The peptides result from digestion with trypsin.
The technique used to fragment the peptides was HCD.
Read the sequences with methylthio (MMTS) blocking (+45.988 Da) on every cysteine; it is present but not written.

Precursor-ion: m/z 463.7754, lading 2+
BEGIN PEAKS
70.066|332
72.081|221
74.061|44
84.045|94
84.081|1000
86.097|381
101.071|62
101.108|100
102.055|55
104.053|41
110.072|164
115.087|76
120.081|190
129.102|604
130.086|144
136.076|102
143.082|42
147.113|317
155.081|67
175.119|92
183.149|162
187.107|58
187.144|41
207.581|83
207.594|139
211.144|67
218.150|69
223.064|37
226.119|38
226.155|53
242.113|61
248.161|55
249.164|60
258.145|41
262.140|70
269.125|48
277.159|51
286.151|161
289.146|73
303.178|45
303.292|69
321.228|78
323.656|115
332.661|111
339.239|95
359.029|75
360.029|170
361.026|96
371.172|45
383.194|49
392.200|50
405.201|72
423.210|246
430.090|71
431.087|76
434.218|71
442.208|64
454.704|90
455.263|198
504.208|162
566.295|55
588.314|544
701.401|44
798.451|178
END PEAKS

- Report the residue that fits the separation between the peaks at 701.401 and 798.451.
  Here the gap is 97.050, a match for proline (P) with its residue mass of 97.053.

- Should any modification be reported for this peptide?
  No, there is none to report.

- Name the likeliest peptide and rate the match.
  KPIPSWAK
Certainty: 99%

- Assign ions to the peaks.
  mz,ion
147.113,y(1)
218.150,y(2)
588.314,y(5)
701.401,y(6)
798.451,y(7)
226.155,b(2)
339.239,b(3)
129.102,y(1)-18
130.086,y(1)-17
321.228,b(3)-18
101.108,a(1)
455.263,precursor-17^2
371.172,PSW internal
442.208,PSWA internal
70.066,imm(P)
84.081,imm(K-17)
86.097,imm(L/I)